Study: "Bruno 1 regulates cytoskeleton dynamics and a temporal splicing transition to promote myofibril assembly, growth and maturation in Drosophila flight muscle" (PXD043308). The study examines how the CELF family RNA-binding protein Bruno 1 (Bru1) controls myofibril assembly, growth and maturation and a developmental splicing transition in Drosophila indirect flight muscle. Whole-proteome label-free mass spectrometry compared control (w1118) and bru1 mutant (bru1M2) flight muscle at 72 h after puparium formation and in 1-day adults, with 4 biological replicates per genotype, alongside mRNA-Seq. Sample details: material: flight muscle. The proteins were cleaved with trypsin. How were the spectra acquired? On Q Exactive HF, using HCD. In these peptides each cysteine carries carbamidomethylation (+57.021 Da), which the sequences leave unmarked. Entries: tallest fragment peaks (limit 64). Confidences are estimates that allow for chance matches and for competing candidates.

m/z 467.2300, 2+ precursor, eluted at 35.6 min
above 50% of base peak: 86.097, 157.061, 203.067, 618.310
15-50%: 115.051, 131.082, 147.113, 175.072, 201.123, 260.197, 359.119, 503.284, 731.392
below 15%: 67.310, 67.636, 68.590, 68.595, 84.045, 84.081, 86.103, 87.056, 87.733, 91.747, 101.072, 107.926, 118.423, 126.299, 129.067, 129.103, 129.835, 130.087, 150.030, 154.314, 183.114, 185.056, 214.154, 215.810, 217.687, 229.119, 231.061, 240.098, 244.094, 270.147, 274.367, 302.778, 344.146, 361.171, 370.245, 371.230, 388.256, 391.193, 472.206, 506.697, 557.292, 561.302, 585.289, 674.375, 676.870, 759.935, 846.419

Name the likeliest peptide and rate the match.
#1 SDLDDQLK - 99%

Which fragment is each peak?
84.045 [immonium Q-NH3], 84.081 [immonium K-NH3], 86.097 [immonium L/I], 101.072 [immonium Q], 129.103 [y1-H2O], 130.087 [y1-NH3], 147.113 [y1], 175.072 [a2], 185.056 [b2-H2O], 201.123 [internal-DL-CO], 203.067 [b2], 229.119 [internal-DL], 231.061 [internal-DD], 244.094 [internal-DQ], 260.197 [y2], 344.146 [internal-DLD], 359.119 [internal-DDQ], 370.245 [y3-H2O], 371.230 [y3-NH3], 388.256 [y3], 472.206 [internal-LDDQ], 503.284 [y4], 618.310 [y5], 731.392 [y6], 846.419 [y7]